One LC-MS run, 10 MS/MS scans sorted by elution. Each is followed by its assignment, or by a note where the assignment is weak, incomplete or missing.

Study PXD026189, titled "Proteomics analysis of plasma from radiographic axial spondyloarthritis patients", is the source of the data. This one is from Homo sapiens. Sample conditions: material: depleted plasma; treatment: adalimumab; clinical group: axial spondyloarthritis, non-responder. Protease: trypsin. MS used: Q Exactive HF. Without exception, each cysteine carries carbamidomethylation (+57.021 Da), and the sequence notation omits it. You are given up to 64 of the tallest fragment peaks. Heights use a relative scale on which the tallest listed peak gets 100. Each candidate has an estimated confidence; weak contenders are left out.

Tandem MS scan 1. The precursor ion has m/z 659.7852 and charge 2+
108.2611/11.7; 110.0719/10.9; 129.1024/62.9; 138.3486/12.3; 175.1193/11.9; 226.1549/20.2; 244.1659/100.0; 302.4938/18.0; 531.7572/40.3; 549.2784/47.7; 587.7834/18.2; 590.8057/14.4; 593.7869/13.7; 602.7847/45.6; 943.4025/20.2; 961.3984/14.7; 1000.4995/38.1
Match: KCSCVMCFPK with an M+2 precursor (tentative)
Peaks accounted for:
108.2611/11.7 = none; 110.0719/10.9 = none; 129.1024/62.9 = y1-H2O; 138.3486/12.3 = none; 175.1193/11.9 = none; 226.1549/20.2 = y2-H2O; 244.1659/100.0 = y2; 302.4938/18.0 = none; 531.7572/40.3 = none; 549.2784/47.7 = none; 587.7834/18.2 = none; 590.8057/14.4 = none; 593.7869/13.7 = none; 602.7847/45.6 = none; 943.4025/20.2 = none; 961.3984/14.7 = none; 1000.4995/38.1 = none

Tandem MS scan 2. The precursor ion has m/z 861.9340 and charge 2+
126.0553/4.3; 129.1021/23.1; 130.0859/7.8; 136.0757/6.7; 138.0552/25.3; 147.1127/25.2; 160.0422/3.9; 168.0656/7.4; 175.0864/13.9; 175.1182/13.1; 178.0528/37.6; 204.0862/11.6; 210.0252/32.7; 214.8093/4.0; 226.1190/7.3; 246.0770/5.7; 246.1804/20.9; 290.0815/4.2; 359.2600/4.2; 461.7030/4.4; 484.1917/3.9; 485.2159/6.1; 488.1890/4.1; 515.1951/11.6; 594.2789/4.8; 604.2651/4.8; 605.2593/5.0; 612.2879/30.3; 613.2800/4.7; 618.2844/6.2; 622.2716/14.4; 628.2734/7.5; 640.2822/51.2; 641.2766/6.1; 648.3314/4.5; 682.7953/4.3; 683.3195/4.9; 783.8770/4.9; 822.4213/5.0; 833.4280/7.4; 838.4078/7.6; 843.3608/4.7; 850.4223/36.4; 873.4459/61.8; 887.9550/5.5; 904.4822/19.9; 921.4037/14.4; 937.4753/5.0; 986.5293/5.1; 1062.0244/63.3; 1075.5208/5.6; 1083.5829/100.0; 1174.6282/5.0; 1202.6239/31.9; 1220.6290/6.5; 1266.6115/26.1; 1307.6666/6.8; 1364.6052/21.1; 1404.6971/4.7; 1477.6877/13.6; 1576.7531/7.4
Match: GVGW[Oxidation]SHPLPQCEIVK (fair)
Peaks accounted for:
126.0553/4.3 = none; 129.1021/23.1 = a2; 130.0859/7.8 = y1-NH3; 136.0757/6.7 = none; 138.0552/25.3 = none; 147.1127/25.2 = y1; 160.0422/3.9 = none; 168.0656/7.4 = none; 175.0864/13.9 = none; 175.1182/13.1 = none; 178.0528/37.6 = none; 204.0862/11.6 = none; 210.0252/32.7 = none; 214.8093/4.0 = none; 226.1190/7.3 = PQ internal; 246.0770/5.7 = none; 246.1804/20.9 = y2; 290.0815/4.2 = CE internal; 359.2600/4.2 = y3; 461.7030/4.4 = none; 484.1917/3.9 = GW[Oxidation]SH internal; 485.2159/6.1 = b5-H2O; 488.1890/4.1 = none; 515.1951/11.6 = none; 594.2789/4.8 = none; 604.2651/4.8 = none; 605.2593/5.0 = none; 612.2879/30.3 = a6; 613.2800/4.7 = none; 618.2844/6.2 = b11 2+; 622.2716/14.4 = b6-H2O; 628.2734/7.5 = PQCEI internal; 640.2822/51.2 = b6; 641.2766/6.1 = none; 648.3314/4.5 = y5; 682.7953/4.3 = b12 2+; 683.3195/4.9 = none; 783.8770/4.9 = y13 2+; 822.4213/5.0 = a8; 833.4280/7.4 = y14 2+; 838.4078/7.6 = none; 843.3608/4.7 = none; 850.4223/36.4 = b8; 873.4459/61.8 = y7; 887.9550/5.5 = none; 904.4822/19.9 = none; 921.4037/14.4 = none; 937.4753/5.0 = none; 986.5293/5.1 = y8; 1062.0244/63.3 = none; 1075.5208/5.6 = b10; 1083.5829/100.0 = y9; 1174.6282/5.0 = none; 1202.6239/31.9 = y10-H2O; 1220.6290/6.5 = y10; 1266.6115/26.1 = none; 1307.6666/6.8 = y11; 1364.6052/21.1 = b12; 1404.6971/4.7 = none; 1477.6877/13.6 = b13; 1576.7531/7.4 = b14

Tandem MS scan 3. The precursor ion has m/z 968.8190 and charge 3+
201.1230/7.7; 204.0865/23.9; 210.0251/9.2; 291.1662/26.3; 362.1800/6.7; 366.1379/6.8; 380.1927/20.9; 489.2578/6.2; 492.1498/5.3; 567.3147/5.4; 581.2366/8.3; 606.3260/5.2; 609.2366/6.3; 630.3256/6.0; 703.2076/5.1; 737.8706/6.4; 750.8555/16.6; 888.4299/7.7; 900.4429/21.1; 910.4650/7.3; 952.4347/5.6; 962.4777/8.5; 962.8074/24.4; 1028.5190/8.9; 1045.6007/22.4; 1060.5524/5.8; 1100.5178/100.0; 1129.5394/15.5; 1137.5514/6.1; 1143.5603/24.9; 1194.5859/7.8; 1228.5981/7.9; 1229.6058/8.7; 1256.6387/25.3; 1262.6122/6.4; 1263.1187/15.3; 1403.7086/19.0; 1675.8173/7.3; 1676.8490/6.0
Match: ELHHLQEQNVSNAFLDKGEFYIGSK with an M+1 precursor (good)
Order not fixed by the main ion series: E1-H3, H4-L5, Q6-N9, S11-N12, G18-F20, Y21-I22, G23-K25
Peaks accounted for:
201.1230/7.7 = none; 204.0865/23.9 = none; 210.0251/9.2 = none; 291.1662/26.3 = y3; 362.1800/6.7 = b3-H2O; 366.1379/6.8 = none; 380.1927/20.9 = b3; 489.2578/6.2 = none; 492.1498/5.3 = none; 567.3147/5.4 = y5; 581.2366/8.3 = none; 606.3260/5.2 = none; 609.2366/6.3 = none; 630.3256/6.0 = b5; 703.2076/5.1 = none; 737.8706/6.4 = y13 2+; 750.8555/16.6 = b13 2+; 888.4299/7.7 = none; 900.4429/21.1 = y8; 910.4650/7.3 = none; 952.4347/5.6 = none; 962.4777/8.5 = parent-H2O 3+; 962.8074/24.4 = parent-NH3 3+; 1028.5190/8.9 = y9; 1045.6007/22.4 = none; 1060.5524/5.8 = none; 1100.5178/100.0 = none; 1129.5394/15.5 = b9; 1137.5514/6.1 = y20 2+; 1143.5603/24.9 = y10; 1194.5859/7.8 = none; 1228.5981/7.9 = b10; 1229.6058/8.7 = b10 iso1; 1256.6387/25.3 = y11; 1262.6122/6.4 = y22 2+; 1263.1187/15.3 = y22 2+ iso1; 1403.7086/19.0 = y12; 1675.8173/7.3 = y15; 1676.8490/6.0 = none

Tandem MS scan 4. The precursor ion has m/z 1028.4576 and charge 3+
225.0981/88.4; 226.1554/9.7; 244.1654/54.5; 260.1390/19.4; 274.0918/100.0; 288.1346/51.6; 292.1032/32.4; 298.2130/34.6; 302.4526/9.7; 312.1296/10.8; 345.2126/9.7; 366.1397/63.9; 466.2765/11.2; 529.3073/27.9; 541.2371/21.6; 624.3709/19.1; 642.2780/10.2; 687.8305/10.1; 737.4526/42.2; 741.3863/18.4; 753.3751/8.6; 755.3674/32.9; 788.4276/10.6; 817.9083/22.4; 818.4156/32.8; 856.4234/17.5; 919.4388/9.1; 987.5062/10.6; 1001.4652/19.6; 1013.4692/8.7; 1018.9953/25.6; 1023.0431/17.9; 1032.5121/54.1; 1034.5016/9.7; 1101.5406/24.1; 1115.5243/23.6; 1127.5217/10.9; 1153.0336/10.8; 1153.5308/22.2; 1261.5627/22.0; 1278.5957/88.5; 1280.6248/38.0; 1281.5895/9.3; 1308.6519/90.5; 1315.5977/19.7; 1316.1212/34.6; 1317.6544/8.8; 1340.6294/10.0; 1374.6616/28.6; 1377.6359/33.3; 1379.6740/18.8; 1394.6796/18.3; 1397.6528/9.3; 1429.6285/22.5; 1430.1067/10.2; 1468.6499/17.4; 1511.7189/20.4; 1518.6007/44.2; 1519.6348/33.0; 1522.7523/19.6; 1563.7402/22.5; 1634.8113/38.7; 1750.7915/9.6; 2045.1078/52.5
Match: QWTVSDWGPCSGSCGQGRTIRHVYCK with an M+1 precursor (speculative) / Q[Deamidated]WTVSDWGPCSGSCGQGRTIRHVYCK (speculative)
Peaks accounted for, taking the likeliest candidate:
225.0981/88.4 = none; 226.1554/9.7 = none; 244.1654/54.5 = none; 260.1390/19.4 = none; 274.0918/100.0 = none; 288.1346/51.6 = none; 292.1032/32.4 = none; 298.2130/34.6 = none; 302.4526/9.7 = none; 312.1296/10.8 = none; 345.2126/9.7 = none; 366.1397/63.9 = none; 466.2765/11.2 = none; 529.3073/27.9 = none; 541.2371/21.6 = none; 624.3709/19.1 = none; 642.2780/10.2 = none; 687.8305/10.1 = none; 737.4526/42.2 = none; 741.3863/18.4 = none; 753.3751/8.6 = none; 755.3674/32.9 = none; 788.4276/10.6 = none; 817.9083/22.4 = y13 2+; 818.4156/32.8 = y13 2+ iso1; 856.4234/17.5 = none; 919.4388/9.1 = none; 987.5062/10.6 = none; 1001.4652/19.6 = none; 1013.4692/8.7 = y17 2+; 1018.9953/25.6 = none; 1023.0431/17.9 = none; 1032.5121/54.1 = none; 1034.5016/9.7 = none; 1101.5406/24.1 = none; 1115.5243/23.6 = none; 1127.5217/10.9 = none; 1153.0336/10.8 = none; 1153.5308/22.2 = none; 1261.5627/22.0 = none; 1278.5957/88.5 = none; 1280.6248/38.0 = none; 1281.5895/9.3 = none; 1308.6519/90.5 = none; 1315.5977/19.7 = none; 1316.1212/34.6 = none; 1317.6544/8.8 = none; 1340.6294/10.0 = none; 1374.6616/28.6 = none; 1377.6359/33.3 = none; 1379.6740/18.8 = none; 1394.6796/18.3 = none; 1397.6528/9.3 = none; 1429.6285/22.5 = none; 1430.1067/10.2 = none; 1468.6499/17.4 = b25 2+; 1511.7189/20.4 = none; 1518.6007/44.2 = none; 1519.6348/33.0 = none; 1522.7523/19.6 = none; 1563.7402/22.5 = none; 1634.8113/38.7 = y13; 1750.7915/9.6 = none; 2045.1078/52.5 = none

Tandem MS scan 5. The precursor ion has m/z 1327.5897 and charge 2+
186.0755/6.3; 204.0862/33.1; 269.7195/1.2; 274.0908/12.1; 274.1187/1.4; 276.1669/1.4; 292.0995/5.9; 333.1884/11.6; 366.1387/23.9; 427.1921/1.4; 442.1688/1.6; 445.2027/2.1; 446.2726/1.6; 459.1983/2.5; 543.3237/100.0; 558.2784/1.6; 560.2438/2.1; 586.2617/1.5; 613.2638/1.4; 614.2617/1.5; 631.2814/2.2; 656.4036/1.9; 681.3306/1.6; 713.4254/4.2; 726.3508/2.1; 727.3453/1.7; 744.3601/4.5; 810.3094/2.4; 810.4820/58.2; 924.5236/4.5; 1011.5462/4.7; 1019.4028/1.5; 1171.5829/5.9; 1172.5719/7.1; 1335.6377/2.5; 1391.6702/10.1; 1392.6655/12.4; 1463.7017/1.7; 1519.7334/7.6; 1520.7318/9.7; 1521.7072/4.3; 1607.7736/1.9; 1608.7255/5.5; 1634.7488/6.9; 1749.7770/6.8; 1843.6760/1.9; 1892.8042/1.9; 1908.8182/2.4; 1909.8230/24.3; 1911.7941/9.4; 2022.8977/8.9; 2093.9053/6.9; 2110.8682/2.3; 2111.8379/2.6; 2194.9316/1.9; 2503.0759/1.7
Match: WSGQTAICDNGAGYCSN[Deamidated]PGIPIGTR with an M+1 precursor (good)
Order not fixed by the main ion series: W1-S2, G3-Q4, C15-N17, T24-R25
Peaks accounted for:
186.0755/6.3 = none; 204.0862/33.1 = none; 269.7195/1.2 = none; 274.0908/12.1 = none; 274.1187/1.4 = b2; 276.1669/1.4 = y2; 292.0995/5.9 = none; 333.1884/11.6 = y3; 366.1387/23.9 = none; 427.1921/1.4 = none; 442.1688/1.6 = b4-NH3; 445.2027/2.1 = none; 446.2726/1.6 = y4; 459.1983/2.5 = b4; 543.3237/100.0 = y5; 558.2784/1.6 = none; 560.2438/2.1 = b5; 586.2617/1.5 = none; 613.2638/1.4 = b6-H2O; 614.2617/1.5 = b6-NH3; 631.2814/2.2 = b6; 656.4036/1.9 = y6; 681.3306/1.6 = none; 713.4254/4.2 = y7; 726.3508/2.1 = b7-H2O; 727.3453/1.7 = b7-NH3; 744.3601/4.5 = b7; 810.3094/2.4 = none; 810.4820/58.2 = y8; 924.5236/4.5 = none; 1011.5462/4.7 = none; 1019.4028/1.5 = none; 1171.5829/5.9 = none; 1172.5719/7.1 = y11; 1335.6377/2.5 = y12; 1391.6702/10.1 = none; 1392.6655/12.4 = y13; 1463.7017/1.7 = y14; 1519.7334/7.6 = none; 1520.7318/9.7 = y15; 1521.7072/4.3 = none; 1607.7736/1.9 = none; 1608.7255/5.5 = none; 1634.7488/6.9 = y16; 1749.7770/6.8 = y17; 1843.6760/1.9 = b17; 1892.8042/1.9 = y18-NH3; 1908.8182/2.4 = none; 1909.8230/24.3 = y18; 1911.7941/9.4 = none; 2022.8977/8.9 = y19; 2093.9053/6.9 = y20; 2110.8682/2.3 = b20; 2111.8379/2.6 = none; 2194.9316/1.9 = none; 2503.0759/1.7 = none

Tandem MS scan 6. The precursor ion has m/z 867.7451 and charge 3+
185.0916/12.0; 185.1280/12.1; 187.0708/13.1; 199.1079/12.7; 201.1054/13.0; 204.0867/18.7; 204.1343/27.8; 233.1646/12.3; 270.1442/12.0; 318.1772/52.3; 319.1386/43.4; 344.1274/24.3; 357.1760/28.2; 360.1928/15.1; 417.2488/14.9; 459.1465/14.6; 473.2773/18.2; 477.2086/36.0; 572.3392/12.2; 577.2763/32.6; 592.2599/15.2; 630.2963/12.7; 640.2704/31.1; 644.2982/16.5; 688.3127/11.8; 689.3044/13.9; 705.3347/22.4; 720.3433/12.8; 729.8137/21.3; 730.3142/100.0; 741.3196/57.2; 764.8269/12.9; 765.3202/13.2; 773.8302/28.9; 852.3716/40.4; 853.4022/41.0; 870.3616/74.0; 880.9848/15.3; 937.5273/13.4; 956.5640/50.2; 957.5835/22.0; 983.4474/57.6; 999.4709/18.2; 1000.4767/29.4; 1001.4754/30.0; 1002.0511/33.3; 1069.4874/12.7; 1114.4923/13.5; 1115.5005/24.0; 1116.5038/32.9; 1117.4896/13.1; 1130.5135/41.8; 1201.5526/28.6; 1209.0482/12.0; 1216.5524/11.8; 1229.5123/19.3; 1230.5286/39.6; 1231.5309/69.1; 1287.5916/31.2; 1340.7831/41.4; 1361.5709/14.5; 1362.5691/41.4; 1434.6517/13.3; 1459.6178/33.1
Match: ALPTTYEKGEYFAFLETYGTHY (good)
Order not fixed by the main ion series: A1-L2, P3-F12, G19-T20, H21-Y22
Peaks accounted for:
185.0916/12.0 = none; 185.1280/12.1 = b2; 187.0708/13.1 = none; 199.1079/12.7 = none; 201.1054/13.0 = none; 204.0867/18.7 = none; 204.1343/27.8 = none; 233.1646/12.3 = none; 270.1442/12.0 = none; 318.1772/52.3 = none; 319.1386/43.4 = y2; 344.1274/24.3 = none; 357.1760/28.2 = none; 360.1928/15.1 = none; 417.2488/14.9 = none; 459.1465/14.6 = none; 473.2773/18.2 = none; 477.2086/36.0 = y4; 572.3392/12.2 = none; 577.2763/32.6 = none; 592.2599/15.2 = PTTYE internal; 630.2963/12.7 = none; 640.2704/31.1 = y5; 644.2982/16.5 = none; 688.3127/11.8 = none; 689.3044/13.9 = none; 705.3347/22.4 = none; 720.3433/12.8 = none; 729.8137/21.3 = none; 730.3142/100.0 = none; 741.3196/57.2 = y6; 764.8269/12.9 = none; 765.3202/13.2 = none; 773.8302/28.9 = none; 852.3716/40.4 = none; 853.4022/41.0 = none; 870.3616/74.0 = y7; 880.9848/15.3 = none; 937.5273/13.4 = none; 956.5640/50.2 = none; 957.5835/22.0 = none; 983.4474/57.6 = y8; 999.4709/18.2 = none; 1000.4767/29.4 = none; 1001.4754/30.0 = none; 1002.0511/33.3 = none; 1069.4874/12.7 = none; 1114.4923/13.5 = none; 1115.5005/24.0 = none; 1116.5038/32.9 = none; 1117.4896/13.1 = none; 1130.5135/41.8 = y9; 1201.5526/28.6 = y10; 1209.0482/12.0 = y20 2+; 1216.5524/11.8 = none; 1229.5123/19.3 = none; 1230.5286/39.6 = none; 1231.5309/69.1 = none; 1287.5916/31.2 = none; 1340.7831/41.4 = none; 1361.5709/14.5 = none; 1362.5691/41.4 = none; 1434.6517/13.3 = none; 1459.6178/33.1 = none

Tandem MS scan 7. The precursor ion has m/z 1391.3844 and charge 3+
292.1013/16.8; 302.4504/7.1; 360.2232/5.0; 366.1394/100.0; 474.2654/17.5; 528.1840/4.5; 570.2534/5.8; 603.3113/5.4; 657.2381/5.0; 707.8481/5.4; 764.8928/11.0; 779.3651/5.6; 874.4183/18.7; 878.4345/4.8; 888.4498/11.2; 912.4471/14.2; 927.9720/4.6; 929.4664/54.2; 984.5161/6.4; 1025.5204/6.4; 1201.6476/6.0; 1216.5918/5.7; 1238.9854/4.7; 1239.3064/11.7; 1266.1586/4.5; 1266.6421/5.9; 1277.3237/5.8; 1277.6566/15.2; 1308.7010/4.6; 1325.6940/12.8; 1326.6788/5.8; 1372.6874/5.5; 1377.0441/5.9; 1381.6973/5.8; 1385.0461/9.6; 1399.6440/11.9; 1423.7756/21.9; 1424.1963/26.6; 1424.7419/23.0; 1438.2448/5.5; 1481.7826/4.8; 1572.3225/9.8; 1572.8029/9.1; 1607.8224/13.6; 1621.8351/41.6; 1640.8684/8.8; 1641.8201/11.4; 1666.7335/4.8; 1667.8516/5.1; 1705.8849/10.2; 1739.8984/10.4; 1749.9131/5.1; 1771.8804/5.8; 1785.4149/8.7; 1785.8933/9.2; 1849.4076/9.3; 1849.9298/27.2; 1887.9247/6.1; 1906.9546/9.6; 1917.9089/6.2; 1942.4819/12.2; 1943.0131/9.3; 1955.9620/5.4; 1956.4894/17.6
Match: ILDDLSPRDQ[Deamidated]FNLIVFSTEATQWRPSLVPASAENVNK (speculative) / ILDDLSPRDQFNLIVFSTEATQ[Deamidated]WRPSLVPASAENVNK (speculative) / ILDDLSPRDQFN[Deamidated]LIVFSTEATQWRPSLVPASAENVNK (speculative) / ILDDLSPRDQFNLIVFSTEATQWRPSLVPASAENVNK with an M+1 precursor (speculative)
Peaks accounted for, taking the likeliest candidate:
292.1013/16.8 = none; 302.4504/7.1 = none; 360.2232/5.0 = y3; 366.1394/100.0 = none; 474.2654/17.5 = y4; 528.1840/4.5 = none; 570.2534/5.8 = PASAEN internal; 603.3113/5.4 = y5; 657.2381/5.0 = none; 707.8481/5.4 = none; 764.8928/11.0 = b13 2+; 779.3651/5.6 = none; 874.4183/18.7 = none; 878.4345/4.8 = none; 888.4498/11.2 = none; 912.4471/14.2 = y9-NH3; 927.9720/4.6 = none; 929.4664/54.2 = y9; 984.5161/6.4 = y18 2+; 1025.5204/6.4 = b9; 1201.6476/6.0 = none; 1216.5918/5.7 = y22 2+; 1238.9854/4.7 = none; 1239.3064/11.7 = none; 1266.1586/4.5 = y23 2+; 1266.6421/5.9 = none; 1277.3237/5.8 = none; 1277.6566/15.2 = none; 1308.7010/4.6 = y13-NH3; 1325.6940/12.8 = y13; 1326.6788/5.8 = none; 1372.6874/5.5 = none; 1377.0441/5.9 = none; 1381.6973/5.8 = none; 1385.0461/9.6 = none; 1399.6440/11.9 = none; 1423.7756/21.9 = none; 1424.1963/26.6 = b24 2+; 1424.7419/23.0 = none; 1438.2448/5.5 = none; 1481.7826/4.8 = y14; 1572.3225/9.8 = none; 1572.8029/9.1 = b27 2+; 1607.8224/13.6 = none; 1621.8351/41.6 = none; 1640.8684/8.8 = none; 1641.8201/11.4 = b14; 1666.7335/4.8 = none; 1667.8516/5.1 = none; 1705.8849/10.2 = none; 1739.8984/10.4 = none; 1749.9131/5.1 = b31 2+; 1771.8804/5.8 = none; 1785.4149/8.7 = b32 2+; 1785.8933/9.2 = none; 1849.4076/9.3 = none; 1849.9298/27.2 = b33 2+; 1887.9247/6.1 = none; 1906.9546/9.6 = b34 2+; 1917.9089/6.2 = none; 1942.4819/12.2 = none; 1943.0131/9.3 = none; 1955.9620/5.4 = none; 1956.4894/17.6 = b35 2+

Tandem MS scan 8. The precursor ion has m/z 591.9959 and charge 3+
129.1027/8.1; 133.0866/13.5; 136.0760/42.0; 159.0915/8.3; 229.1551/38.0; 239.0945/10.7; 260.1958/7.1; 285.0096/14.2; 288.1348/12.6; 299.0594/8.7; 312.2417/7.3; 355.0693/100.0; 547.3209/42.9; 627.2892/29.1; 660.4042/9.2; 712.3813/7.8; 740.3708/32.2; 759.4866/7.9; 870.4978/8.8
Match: DFHINLFQVLPW[Trp->Kynurenin]LK (tentative)
Peaks accounted for:
129.1027/8.1 = y1-H2O; 133.0866/13.5 = none; 136.0760/42.0 = none; 159.0915/8.3 = immonium W; 229.1551/38.0 = none; 239.0945/10.7 = none; 260.1958/7.1 = y2; 285.0096/14.2 = none; 288.1348/12.6 = none; 299.0594/8.7 = none; 312.2417/7.3 = none; 355.0693/100.0 = none; 547.3209/42.9 = y4; 627.2892/29.1 = b5; 660.4042/9.2 = y5; 712.3813/7.8 = none; 740.3708/32.2 = b6; 759.4866/7.9 = none; 870.4978/8.8 = y7-NH3

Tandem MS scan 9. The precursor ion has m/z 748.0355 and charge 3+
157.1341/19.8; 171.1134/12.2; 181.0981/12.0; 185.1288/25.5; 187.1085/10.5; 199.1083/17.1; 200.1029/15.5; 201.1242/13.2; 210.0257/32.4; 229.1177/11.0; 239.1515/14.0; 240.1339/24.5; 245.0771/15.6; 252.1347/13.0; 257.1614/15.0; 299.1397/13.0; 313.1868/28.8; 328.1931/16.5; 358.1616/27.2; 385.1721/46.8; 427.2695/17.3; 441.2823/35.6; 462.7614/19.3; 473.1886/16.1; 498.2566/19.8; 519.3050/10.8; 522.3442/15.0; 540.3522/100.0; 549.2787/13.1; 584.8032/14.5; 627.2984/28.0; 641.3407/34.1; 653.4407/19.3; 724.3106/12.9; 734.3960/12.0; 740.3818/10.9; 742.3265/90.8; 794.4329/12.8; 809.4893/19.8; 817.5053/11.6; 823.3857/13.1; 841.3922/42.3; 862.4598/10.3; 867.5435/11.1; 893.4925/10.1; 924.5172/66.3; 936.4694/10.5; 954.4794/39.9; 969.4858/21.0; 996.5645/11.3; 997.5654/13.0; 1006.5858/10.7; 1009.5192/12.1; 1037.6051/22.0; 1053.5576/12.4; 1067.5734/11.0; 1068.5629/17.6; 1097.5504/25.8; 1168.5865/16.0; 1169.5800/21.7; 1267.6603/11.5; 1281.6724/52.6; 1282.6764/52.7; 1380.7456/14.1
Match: not identified

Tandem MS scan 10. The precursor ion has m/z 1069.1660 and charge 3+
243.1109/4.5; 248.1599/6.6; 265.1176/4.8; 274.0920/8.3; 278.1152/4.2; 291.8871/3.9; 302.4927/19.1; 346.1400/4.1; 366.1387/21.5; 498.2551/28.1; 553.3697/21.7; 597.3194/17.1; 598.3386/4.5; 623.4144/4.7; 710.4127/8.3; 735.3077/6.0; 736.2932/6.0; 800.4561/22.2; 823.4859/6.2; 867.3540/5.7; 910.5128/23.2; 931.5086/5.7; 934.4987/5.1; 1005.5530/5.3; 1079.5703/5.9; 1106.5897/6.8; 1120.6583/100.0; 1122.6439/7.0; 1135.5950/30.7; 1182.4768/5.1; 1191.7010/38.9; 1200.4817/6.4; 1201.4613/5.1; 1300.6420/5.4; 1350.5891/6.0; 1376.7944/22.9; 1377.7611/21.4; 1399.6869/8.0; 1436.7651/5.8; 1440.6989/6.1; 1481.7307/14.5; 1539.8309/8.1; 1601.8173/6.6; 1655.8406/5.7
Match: EYANQFMWEYSTN[Deamidated]YGQAPLSLLVSYTK with an M+1 precursor (fair) / EYANQFMWEYSTNYGQ[Deamidated]APLSLLVSYTK with an M+1 precursor (speculative) / EYANQFMWEYSTN[Deamidated]YGQ[Deamidated]APLSLLVSYTK (speculative)
Peaks accounted for, taking the likeliest candidate:
243.1109/4.5 = none; 248.1599/6.6 = y2; 265.1176/4.8 = a2; 274.0920/8.3 = none; 278.1152/4.2 = none; 291.8871/3.9 = none; 302.4927/19.1 = none; 346.1400/4.1 = b3-H2O; 366.1387/21.5 = none; 498.2551/28.1 = y4; 553.3697/21.7 = none; 597.3194/17.1 = y5; 598.3386/4.5 = none; 623.4144/4.7 = PLSLLV internal; 710.4127/8.3 = y6; 735.3077/6.0 = b6-H2O; 736.2932/6.0 = b6-NH3; 800.4561/22.2 = none; 823.4859/6.2 = y7; 867.3540/5.7 = none; 910.5128/23.2 = y8; 931.5086/5.7 = none; 934.4987/5.1 = none; 1005.5530/5.3 = none; 1079.5703/5.9 = none; 1106.5897/6.8 = none; 1120.6583/100.0 = y10; 1122.6439/7.0 = none; 1135.5950/30.7 = none; 1182.4768/5.1 = b9-NH3; 1191.7010/38.9 = y11; 1200.4817/6.4 = none; 1201.4613/5.1 = none; 1300.6420/5.4 = none; 1350.5891/6.0 = none; 1376.7944/22.9 = y13; 1377.7611/21.4 = none; 1399.6869/8.0 = none; 1436.7651/5.8 = none; 1440.6989/6.1 = none; 1481.7307/14.5 = none; 1539.8309/8.1 = y14; 1601.8173/6.6 = none; 1655.8406/5.7 = none